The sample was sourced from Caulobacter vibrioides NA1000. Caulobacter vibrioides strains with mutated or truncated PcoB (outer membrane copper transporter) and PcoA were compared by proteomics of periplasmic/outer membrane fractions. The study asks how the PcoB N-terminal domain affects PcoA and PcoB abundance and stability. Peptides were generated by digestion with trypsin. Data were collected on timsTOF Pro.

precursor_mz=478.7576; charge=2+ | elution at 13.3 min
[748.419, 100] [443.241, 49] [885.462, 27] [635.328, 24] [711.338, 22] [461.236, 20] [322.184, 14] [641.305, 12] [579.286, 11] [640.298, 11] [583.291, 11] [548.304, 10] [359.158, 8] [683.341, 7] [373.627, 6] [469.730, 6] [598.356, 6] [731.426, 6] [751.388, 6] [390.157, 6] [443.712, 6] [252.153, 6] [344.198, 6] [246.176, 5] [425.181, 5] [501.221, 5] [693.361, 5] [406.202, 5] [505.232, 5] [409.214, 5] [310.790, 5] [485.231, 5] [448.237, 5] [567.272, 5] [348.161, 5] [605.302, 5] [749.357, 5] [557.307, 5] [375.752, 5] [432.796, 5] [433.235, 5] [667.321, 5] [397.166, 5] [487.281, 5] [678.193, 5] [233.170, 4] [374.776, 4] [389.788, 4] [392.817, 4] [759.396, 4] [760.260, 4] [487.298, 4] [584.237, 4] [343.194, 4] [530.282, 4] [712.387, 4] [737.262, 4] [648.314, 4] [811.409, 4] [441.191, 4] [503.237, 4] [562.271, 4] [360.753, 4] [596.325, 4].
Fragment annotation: y2 at 246.176, b3 at 322.184, y3-NH3 at 343.194, int(SSTN) at 390.157, b4 at 409.214, y8++ at 443.241, y5-H2O at 530.282, y5 at 548.304, b6-H2O at 579.286, y6 at 635.328, a7 at 683.341, b7 at 711.338, y7 at 748.419, y8 at 885.462
Candidates: {"AHLSSTNVK": "95%"}
Modifications: none
Formula: C40H69N13O14
Error: -8.4 ppm
Share of listed intensity explained: 51%
Bond coverage: 5 of 8
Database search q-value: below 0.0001
Organism: Caulobacter vibrioides
Specificity: one end was not made by the enzyme
Order not fixed by the main ion series: S5-N7, V8-K9